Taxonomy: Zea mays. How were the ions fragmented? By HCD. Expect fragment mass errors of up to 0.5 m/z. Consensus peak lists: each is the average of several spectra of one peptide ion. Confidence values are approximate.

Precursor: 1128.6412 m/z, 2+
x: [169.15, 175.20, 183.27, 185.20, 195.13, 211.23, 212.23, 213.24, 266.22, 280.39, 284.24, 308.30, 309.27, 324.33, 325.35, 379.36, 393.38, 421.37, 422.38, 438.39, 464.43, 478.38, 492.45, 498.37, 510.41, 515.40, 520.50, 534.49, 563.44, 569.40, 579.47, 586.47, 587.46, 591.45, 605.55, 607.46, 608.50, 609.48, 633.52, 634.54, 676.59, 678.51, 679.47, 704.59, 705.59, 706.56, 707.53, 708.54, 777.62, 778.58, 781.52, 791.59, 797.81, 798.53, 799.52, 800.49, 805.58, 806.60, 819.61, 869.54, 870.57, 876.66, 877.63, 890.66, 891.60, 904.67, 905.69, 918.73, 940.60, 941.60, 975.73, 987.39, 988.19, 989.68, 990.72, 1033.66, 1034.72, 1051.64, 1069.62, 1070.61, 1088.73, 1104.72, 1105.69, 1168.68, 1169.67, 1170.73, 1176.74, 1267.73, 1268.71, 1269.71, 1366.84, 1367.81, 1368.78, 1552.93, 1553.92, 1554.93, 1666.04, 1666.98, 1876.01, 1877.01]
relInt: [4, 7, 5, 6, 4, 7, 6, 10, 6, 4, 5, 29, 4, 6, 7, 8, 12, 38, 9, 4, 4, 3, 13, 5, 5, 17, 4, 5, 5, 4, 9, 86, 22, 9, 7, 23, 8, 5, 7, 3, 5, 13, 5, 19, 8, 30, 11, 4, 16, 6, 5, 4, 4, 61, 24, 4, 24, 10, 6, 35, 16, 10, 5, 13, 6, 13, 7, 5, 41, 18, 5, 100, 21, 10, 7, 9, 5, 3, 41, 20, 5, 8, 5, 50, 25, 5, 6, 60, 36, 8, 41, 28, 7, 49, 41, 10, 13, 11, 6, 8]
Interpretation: LVAPPLLWVVVEAAPDAPATAR
P(correct): 99%
Elemental formula: C106H170N26O28
Matched intensity: 67%
Backbone bonds with an ion: 16 of 21
Matched peaks:
  175.20 y1
  185.20 a2
  195.13 b2-H2O
  213.24 b2
  266.22 b3-H2O
  284.24 b3
  478.38 b5
  498.37 y5-NH3
  515.40 y5
  563.44 a6
  569.40 y6-NH3
  586.47 y6
  587.46 y6 iso1
  591.45 b6
  676.59 a7
  704.59 b7
  705.59 b7 iso1
  781.52 y8-NH3
  798.53 y8
  799.52 y8 iso1
  869.54 y9
  870.57 y9 iso1
  890.66 b8
  891.60 b8 iso1
  940.60 y10
  941.60 y10 iso1
  987.39 y19++
  989.68 b9
  990.72 b9 iso1
  1051.64 y11-H2O
  1069.62 y11
  1070.61 y11 iso1
  1088.73 b10
  1168.68 y12
  1169.67 y12 iso1
  1267.73 y13
  1268.71 y13 iso1
  1366.84 y14
  1367.81 y14 iso1
  1552.93 y15
  1553.92 y15 iso1
  1666.04 y16
  1666.98 y16 iso1
  1876.01 y18
  1877.01 y18 iso1